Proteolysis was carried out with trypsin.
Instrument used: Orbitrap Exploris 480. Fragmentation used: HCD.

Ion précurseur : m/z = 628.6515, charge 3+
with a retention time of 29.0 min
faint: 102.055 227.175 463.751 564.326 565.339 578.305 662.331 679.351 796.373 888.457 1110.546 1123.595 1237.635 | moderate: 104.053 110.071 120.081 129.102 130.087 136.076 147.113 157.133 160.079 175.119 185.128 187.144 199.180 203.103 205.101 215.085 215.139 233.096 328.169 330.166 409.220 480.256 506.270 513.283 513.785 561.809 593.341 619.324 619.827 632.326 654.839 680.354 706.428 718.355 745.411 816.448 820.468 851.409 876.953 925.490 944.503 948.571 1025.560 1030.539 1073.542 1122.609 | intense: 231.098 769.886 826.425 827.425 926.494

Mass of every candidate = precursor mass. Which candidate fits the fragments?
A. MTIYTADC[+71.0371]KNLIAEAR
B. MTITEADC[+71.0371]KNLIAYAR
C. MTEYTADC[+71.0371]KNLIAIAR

B fits best. Matched b and y ions per candidate: 5 for A, 16 for B and 4 for C.

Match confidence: 90%
Ions assigned: imm E = 102.055 | imm M = 104.053 | imm Y = 136.076 | y1 = 175.119 | a2 = 205.101 | b2-H2O = 215.085 | b2 = 233.096 | b3-H2O = 328.169 | y3 = 409.220 | y4 = 480.256 | y9(2+) = 561.809 | y5 = 593.341 | y10(2+) = 619.324 | y10(2+) iso1 = 619.827 | y11(2+) = 654.839 | y6 = 706.428 | y13(2+) = 769.886 | y7 = 820.468 | y14(2+) = 826.425 | y15(2+) = 876.953 | y8 = 948.571 | y9 = 1122.609 | y10 = 1237.635